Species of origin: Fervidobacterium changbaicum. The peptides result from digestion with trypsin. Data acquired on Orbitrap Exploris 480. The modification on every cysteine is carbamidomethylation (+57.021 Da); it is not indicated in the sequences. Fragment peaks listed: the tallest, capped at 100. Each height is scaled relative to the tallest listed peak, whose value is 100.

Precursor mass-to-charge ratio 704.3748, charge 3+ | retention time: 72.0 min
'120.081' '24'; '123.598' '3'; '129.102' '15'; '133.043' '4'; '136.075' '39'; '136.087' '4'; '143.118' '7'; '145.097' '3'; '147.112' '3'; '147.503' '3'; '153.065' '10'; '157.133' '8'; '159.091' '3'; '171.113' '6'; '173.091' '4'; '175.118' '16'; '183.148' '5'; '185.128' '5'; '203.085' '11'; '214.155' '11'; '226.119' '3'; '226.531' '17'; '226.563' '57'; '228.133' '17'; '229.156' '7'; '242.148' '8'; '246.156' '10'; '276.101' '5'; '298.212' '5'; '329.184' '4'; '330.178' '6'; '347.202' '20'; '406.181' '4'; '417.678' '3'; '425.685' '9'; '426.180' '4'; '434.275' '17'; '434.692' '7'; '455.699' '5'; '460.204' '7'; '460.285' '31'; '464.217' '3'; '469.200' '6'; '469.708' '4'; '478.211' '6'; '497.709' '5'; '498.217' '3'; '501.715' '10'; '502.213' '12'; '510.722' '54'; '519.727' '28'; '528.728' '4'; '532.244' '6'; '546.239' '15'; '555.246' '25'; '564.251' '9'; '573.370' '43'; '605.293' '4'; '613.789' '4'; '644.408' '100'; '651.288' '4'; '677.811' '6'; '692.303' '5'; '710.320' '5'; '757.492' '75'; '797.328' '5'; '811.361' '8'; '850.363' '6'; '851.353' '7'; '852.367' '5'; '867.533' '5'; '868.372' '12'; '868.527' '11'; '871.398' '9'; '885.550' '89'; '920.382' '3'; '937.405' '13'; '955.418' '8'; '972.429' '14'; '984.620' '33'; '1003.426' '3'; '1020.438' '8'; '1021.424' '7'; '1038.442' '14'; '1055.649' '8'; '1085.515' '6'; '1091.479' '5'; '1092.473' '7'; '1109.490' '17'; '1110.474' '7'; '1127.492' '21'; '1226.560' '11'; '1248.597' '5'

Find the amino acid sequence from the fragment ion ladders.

Precursor record: m/z 704.3748 | charge 3+ | neutral mass 2110.103 Da.

y ions read from the C-terminal end; the starting point is water plus a proton (19.018):
y1 175.118: +156.100 = R
y2 246.156: +71.038 = A
y3 347.202: +101.046 = T
y4 460.285: +113.083 = L/I
y5 573.370: +113.085 = L/I
y6 644.408: +71.038 = A
y7 757.492: +113.084 = L/I
y8 885.550: +128.058 = Q
y9 984.620: +99.070 = V
y10 1055.649: +71.029 = A
The last y ion falls 1055.46 short of MH+, which corresponds to an unassigned stretch

The b series goes from the N-terminus, and its starting value is a proton (1.007):
b2 242.148: +241.141 = a gap that could be L/I + Q
b ion 710.320: +468.172 = an unassigned stretch
b ion 811.361: +101.041 = T
b ion 868.372: +57.011 = G
b ion 955.418: +87.046 = S
b ion 1127.492: +172.074 = a gap that could be A + T
b ion 1226.560: +99.068 = V

Across the two ladders, b 955.418 to the complement of y 1055.649: 101.05 = T

Reading, N- to C-terminus: [gap 241.141][gap 468.172]TGSTAVQLALLTAR (unresolved stretches are given as masses). I and L are not distinguished.

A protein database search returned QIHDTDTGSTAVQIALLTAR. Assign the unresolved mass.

QI accounts for the 241.141 gap (calc. 241.143).
HDTD accounts for the 468.172 gap (calc. 468.160).
The peptide's calculated mass is 2110.102 Da.

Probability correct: 99%
Fragment assignments:
175.118	y1
246.156	y2
347.202	y3
460.285	y4
573.370	y5
644.408	y6
757.492	y7
885.550	y8
984.620	y9
1055.649	y10
242.148	b2
710.320	b6
811.361	b7
406.181	b7++
868.372	b8
434.692	b8++
955.418	b9
478.211	b9++
528.728	b10++
1127.492	b11
564.251	b11++
1226.560	b12
613.789	b12++
677.811	b13++
330.178	y3-NH3
867.533	y8-H2O
868.527	y8-NH3
434.275	y8-H2O++
692.303	b6-H2O
850.363	b8-H2O
851.353	b8-NH3
425.685	b8-H2O++
426.180	b8-NH3++
937.405	b9-H2O
469.200	b9-H2O++
1038.442	b10-H2O
519.727	b10-H2O++
1109.490	b11-H2O
1110.474	b11-NH3
555.246	b11-H2O++
214.155	a2
143.118	int. AV-CO
145.097	int. TA-CO
157.133	int. IA-CO
171.113	int. AV
173.091	int. TA
185.128	int. IA
228.133	int. VQ
298.212	int. IAL